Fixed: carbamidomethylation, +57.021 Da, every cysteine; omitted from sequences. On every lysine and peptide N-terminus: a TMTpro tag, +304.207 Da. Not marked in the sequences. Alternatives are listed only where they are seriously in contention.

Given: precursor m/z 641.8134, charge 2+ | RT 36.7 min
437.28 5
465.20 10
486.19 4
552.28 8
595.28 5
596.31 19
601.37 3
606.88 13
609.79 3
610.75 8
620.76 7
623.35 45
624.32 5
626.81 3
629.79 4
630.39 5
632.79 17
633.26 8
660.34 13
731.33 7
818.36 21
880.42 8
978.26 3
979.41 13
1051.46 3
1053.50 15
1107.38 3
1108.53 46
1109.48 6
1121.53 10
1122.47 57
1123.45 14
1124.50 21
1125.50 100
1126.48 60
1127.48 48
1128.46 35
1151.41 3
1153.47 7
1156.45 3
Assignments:
437.28 → a1
465.20 → b1
552.28 → b2
595.28 → a3
623.35 → b3
624.32 → b3 isotope
632.79 → prec-H2O^2
660.34 → y5
731.33 → y6
818.36 → y7
880.42 → b5
979.41 → b6
1108.53 → b7
1109.48 → b7 isotope
Peptide call: CSAPCVER
Estimated probability: 0.99
Mods: only the fixed ones | Mass error: -0.6 ppm | Explained intensity: 31% | Cleavages seen: 6 of 7 | Source protein: UvrABC system protein C (uvrC, A0A291Q632) | Location: 179-186 | Species: Streptomyces formicae | Observed mass: 1281.612 Da | Residues the ladder does not order: P4-C5

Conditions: The sample was obtained from Streptomyces formicae. Recorded for this sample: material: whole-cell biomass; medium: SFM agar; time: 5 days growth. The proteins were cleaved with trypsin. The instrument was Orbitrap Eclipse, and the fragmentation method was CID. MS2 resolution: low (0.5 m/z tolerance).